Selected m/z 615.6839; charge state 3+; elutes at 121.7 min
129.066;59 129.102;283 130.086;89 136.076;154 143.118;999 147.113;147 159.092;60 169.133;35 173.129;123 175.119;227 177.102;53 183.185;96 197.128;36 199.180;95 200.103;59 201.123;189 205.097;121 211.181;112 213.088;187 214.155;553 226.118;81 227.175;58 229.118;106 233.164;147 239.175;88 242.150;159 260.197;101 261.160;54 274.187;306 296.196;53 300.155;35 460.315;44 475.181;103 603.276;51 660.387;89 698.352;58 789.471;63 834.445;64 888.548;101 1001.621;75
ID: (cam)-LAPDFDKIVESLSLLK
Confidence in the match: toss-up
Fragment assignments: 147.113 (y1), 260.197 (y2), 460.315 (y4), 789.471 (y7), 888.548 (y8), 1001.621 (y9), 242.150 (b2), 129.102 (y1-H2O), 130.086 (y1-NH3), 143.118 (a1), 214.155 (a2), 173.129 (internal SL-CO), 199.180 (internal LL-CO), 201.123 (internal SL), 213.088 (internal PD), 227.175 (internal LL), 229.118 (internal VE), 475.181 (internal PDFD), 603.276 (internal PDFDK)

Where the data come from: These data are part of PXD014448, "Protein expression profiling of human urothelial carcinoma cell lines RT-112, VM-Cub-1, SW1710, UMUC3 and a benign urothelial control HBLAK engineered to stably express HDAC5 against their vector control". Origin (species): Homo sapiens. Peptides were produced with trypsin as the protease. Data were collected with HCD fragmentation on Q Exactive.